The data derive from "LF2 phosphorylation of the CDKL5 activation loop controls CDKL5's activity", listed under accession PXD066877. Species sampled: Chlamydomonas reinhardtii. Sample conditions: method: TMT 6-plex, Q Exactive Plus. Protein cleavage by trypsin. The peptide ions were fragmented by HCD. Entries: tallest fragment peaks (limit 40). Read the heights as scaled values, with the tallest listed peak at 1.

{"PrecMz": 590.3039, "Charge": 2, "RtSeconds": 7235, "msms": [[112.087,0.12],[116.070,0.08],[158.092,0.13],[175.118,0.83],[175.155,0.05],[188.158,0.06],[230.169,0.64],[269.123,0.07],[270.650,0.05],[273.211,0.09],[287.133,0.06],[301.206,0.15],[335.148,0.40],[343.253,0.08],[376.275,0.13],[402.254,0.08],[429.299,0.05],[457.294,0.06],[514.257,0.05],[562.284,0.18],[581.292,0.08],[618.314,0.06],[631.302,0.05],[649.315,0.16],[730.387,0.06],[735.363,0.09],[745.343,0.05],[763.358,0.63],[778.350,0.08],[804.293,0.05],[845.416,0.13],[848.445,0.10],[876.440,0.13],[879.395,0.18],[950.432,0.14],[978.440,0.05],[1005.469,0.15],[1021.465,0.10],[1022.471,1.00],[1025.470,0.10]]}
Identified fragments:
* 175.118 = y1
* 230.169 = whole tag
* 763.358 = b5
* 562.284 = b3
* 879.395 = y7
* 649.315 = b4
* 301.206 = b1
* 876.440 = b6
* 158.092 = y1-17
* 112.087 = imm(R-17)
* 848.445 = a6
* 273.211 = a1
* 735.363 = a5
* 402.254 = b2
* 581.292 = parent-18^2
* 778.350 = y6
* 287.133 = y2-17
* 618.314 = y5
* 514.257 = y4-17
* 631.302 = b4-18
* 745.343 = b5-18
ID: [TMT6plex]-ATC[Carbamidomethyl]SNLER (confidence 99%)
Elemental formula: C44[13C]4H83N14[15N]O17S
Mass error: +1.3 ppm
Matched intensity: 58%
Backbone bonds with an ion: 7 of 7
Species: Chlamydomonas reinhardtii
Residues the ladder does not order: none